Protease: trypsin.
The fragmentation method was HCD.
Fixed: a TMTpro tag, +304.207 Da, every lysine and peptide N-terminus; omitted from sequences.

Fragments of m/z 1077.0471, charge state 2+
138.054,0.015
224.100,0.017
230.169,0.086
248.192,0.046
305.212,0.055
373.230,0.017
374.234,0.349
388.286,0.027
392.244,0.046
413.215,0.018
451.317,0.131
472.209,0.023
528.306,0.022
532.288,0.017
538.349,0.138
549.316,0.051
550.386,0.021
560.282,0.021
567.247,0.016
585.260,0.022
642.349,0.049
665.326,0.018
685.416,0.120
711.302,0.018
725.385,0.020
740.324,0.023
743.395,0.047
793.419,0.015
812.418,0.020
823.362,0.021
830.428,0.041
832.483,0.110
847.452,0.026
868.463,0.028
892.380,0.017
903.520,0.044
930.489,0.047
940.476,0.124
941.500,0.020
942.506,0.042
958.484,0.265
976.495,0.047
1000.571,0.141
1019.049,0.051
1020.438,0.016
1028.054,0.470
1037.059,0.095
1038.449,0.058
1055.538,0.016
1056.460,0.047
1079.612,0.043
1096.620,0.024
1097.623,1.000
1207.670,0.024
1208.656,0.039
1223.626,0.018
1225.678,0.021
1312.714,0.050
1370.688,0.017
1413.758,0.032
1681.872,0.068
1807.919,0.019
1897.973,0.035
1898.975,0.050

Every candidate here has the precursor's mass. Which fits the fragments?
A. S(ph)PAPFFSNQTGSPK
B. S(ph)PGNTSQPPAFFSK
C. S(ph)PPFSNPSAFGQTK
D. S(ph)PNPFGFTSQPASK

B fits best. Totals of matched b and y ions: 3 for A, 15 for B, 3 for C and 4 for D.

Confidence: secure, 99%
What each peak is:
* 305.212 = whole tag
* 413.215 = PPAF internal
* 451.317 = y1
* 472.209 = b1
* 528.306 = b3-H3PO4
* 538.349 = y2
* 549.316 = y7 2+
* 560.282 = PPAFF internal
* 585.260 = PGNTSQ internal
* 642.349 = b4-H3PO4
* 685.416 = y3
* 740.324 = b4
* 743.395 = b5-H3PO4
* 823.362 = b5-H2O
* 830.428 = b6-H3PO4
* 832.483 = y4
* 903.520 = y5
* 958.484 = b7-H3PO4
* 1000.571 = y6
* 1028.054 = prec-H3PO4 2+
* 1038.449 = b7-H2O
* 1055.538 = b8-H3PO4
* 1056.460 = b7
* 1079.612 = y7-H2O
* 1097.623 = y7
* 1207.670 = y8-H2O
* 1208.656 = y8-NH3
* 1223.626 = b10-H3PO4
* 1225.678 = y8
* 1312.714 = y9
* 1370.688 = b11-H3PO4
* 1413.758 = y10
* 1681.872 = y13